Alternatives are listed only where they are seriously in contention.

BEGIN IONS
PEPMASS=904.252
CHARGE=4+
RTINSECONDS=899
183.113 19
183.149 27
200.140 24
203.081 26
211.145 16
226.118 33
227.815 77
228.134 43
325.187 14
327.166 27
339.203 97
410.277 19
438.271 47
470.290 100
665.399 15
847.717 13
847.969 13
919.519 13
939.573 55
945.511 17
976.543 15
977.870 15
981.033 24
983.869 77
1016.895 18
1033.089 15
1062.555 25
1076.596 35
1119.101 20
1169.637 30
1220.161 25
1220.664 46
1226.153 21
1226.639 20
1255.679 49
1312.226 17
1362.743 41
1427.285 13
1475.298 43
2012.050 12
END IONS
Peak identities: y8 (939.573); y8^2+ (470.290); y15^2+ (919.519); y16^2+ (976.543); y17^2+ (1033.089); y18^2+ (1076.596); y19^2+ (1169.637); y20^2+ (1220.161); y21^2+ (1255.679); y22^2+ (1312.226); y23^2+ (1362.743); y25^2+ (1475.298); y25^3+ (983.869); y26^3+ (1016.895); b2 (228.134); b3 (325.187); b4 (438.271); b6 (665.399); a2 (200.140); a4 (410.277); PL-CO internal (183.149); PL internal (211.145); PQ internal (226.118); PQT internal (327.166); PLQ internal (339.203); y20^2+ isotope (1220.664)
Assignment: LNPLQVPQTIATWSLNWENKIIDPVVRDVVR
Chance of being right: 70%
Competing matches: LNPIQVPQTIATWSLNWENKIIDPVVRDVVR [25%]
Mass alone cannot separate the I and L versions.
Measured neutral mass: 3612.979 Da

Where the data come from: Sample organism: Campylobacter jejuni. Bacterial colonies isolated from retail chicken meat, screened with a chromogenic hippuricase assay for Campylobacter jejuni, were analysed by shotgun proteomics to verify species identity. Isolates with both positive and negative enzymatic results were included. Sample details: material: bacterial colonies isolated from retail chicken meat; medium: selective agar, microaerobic, 37 °C; extract: whole-cell lysate, in-gel trypsin digest. Proteolytic enzyme: trypsin. Data acquired on Orbitrap Exploris 240.